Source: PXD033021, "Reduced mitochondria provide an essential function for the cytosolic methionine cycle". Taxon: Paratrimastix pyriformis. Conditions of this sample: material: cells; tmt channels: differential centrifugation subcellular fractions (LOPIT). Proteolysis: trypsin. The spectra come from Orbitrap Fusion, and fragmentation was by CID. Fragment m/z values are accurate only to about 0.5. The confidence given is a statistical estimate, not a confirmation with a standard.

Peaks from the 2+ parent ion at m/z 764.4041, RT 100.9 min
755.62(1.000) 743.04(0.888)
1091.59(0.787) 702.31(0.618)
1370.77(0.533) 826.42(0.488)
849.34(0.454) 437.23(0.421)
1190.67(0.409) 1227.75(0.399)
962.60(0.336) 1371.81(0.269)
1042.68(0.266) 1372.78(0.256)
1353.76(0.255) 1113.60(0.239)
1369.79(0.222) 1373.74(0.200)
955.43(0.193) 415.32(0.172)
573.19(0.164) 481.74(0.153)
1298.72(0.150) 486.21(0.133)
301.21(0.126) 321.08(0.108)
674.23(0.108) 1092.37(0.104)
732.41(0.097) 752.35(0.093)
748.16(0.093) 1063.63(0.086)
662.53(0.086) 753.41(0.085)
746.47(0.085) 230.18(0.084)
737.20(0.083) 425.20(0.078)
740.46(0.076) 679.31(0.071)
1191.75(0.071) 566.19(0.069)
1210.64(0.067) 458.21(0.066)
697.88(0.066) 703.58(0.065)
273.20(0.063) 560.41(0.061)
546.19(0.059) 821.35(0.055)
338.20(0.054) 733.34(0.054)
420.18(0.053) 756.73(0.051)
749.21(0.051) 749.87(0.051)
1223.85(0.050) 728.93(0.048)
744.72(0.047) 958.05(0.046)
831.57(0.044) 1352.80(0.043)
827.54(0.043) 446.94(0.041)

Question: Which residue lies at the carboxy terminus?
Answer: Arginine, i.e. R.

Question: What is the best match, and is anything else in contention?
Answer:
1. (tmt)-ANASEFLEVYR (confidence 99%)

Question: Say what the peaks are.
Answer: a1 at 273.20, b1 at 301.21, y2-NH3 at 321.08, y2 at 338.20, b2 at 415.32, y3-NH3 at 420.18, y3 at 437.23, a3 at 458.21, b3 at 486.21, y4 at 566.19, b4 at 573.19, y5 at 679.31, b5 at 702.31, parent-H2O 2+ at 755.62, y6 at 826.42, y6 13C at 827.54, b6-H2O at 831.57, b6 at 849.34, y7 at 955.43, b7 at 962.60, y8 at 1042.68, a8 at 1063.63, b8 at 1091.59, y9 at 1113.60, b9 at 1190.67, b9 13C at 1191.75, y10-NH3 at 1210.64, y10 at 1227.75, b10 at 1353.76